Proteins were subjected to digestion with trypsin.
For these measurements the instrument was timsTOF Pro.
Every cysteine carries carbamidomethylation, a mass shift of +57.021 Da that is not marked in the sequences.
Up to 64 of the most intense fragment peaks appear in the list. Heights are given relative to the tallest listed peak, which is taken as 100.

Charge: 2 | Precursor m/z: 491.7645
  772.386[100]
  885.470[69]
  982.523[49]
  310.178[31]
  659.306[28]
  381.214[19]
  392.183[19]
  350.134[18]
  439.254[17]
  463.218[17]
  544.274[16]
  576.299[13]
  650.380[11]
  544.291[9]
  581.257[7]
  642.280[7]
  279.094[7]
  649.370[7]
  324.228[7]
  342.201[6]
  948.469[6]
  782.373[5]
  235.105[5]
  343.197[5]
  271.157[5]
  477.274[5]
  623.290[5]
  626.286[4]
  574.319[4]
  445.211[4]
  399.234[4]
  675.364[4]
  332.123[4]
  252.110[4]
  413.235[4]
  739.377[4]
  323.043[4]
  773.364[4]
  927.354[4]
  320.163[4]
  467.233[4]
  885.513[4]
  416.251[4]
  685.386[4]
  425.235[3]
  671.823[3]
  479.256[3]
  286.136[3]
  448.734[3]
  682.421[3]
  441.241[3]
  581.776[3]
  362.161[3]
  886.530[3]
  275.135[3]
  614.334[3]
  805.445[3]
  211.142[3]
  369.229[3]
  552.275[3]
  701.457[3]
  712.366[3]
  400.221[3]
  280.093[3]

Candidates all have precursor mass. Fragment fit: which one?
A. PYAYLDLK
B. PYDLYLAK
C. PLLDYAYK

PLLDYAYK, candidate C. Number of matched b and y ions: 1 for A, 1 for B and 9 for C.

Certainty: 0.99
Annotation:
211.142,b2
235.105,int YA
279.094,int DY
310.178,y2
324.228,b3
342.201,int LLD
350.134,int DYA
381.214,y3
392.183,int LDY
439.254,b4
463.218,int LDYA
544.274,y4
642.280,y5-NH3
659.306,y5
772.386,y6
885.470,y7
982.523,parent